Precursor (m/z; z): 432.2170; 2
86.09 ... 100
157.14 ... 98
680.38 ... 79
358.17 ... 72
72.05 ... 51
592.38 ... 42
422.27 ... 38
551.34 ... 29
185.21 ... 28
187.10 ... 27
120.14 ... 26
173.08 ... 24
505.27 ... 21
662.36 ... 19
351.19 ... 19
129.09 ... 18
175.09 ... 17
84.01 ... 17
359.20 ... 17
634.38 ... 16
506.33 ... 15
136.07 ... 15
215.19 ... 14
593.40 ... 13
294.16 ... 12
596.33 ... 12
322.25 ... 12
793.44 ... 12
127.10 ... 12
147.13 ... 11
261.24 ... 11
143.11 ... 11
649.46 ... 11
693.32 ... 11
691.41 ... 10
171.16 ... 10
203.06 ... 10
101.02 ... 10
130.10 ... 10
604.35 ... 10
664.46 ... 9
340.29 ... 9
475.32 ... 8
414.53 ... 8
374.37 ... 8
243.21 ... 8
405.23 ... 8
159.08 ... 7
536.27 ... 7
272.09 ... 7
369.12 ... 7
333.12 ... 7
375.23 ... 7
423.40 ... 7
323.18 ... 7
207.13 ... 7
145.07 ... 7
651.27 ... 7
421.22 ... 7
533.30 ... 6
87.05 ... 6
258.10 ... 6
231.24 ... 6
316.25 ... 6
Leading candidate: GDVSFPGGK (prob. 99%)
Mods: none; Formula: C38H58N10O13; Precursor mass error: +1.1 ppm; Backbone bonds with an ion: 6 of 8; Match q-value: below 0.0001; From protein: Mitochondrial coenzyme A diphosphatase NUDT8 (NUDT8, Q8WV74); Taxon: Homo sapiens; Measured neutral mass: 862.419 Da
What each peak is:
imm. V 72.05
imm. F 120.14
y1-18 129.09
a2 145.07
y1 147.13
b2 173.08
y2-17 187.10
y3-18 243.21
y3 261.24
b3 272.09
y4 358.17
y5 505.27
y6 592.38
y6 M+1 593.40
y7 691.41

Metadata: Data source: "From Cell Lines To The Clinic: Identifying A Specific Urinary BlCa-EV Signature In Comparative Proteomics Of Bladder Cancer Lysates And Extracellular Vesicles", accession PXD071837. The biological material was derived from Homo sapiens. Peptides were produced with trypsin as the protease. The spectra come from Orbitrap Eclipse, and fragmentation was by HCD. The fragment scans are low resolution (about ±0.5 m/z).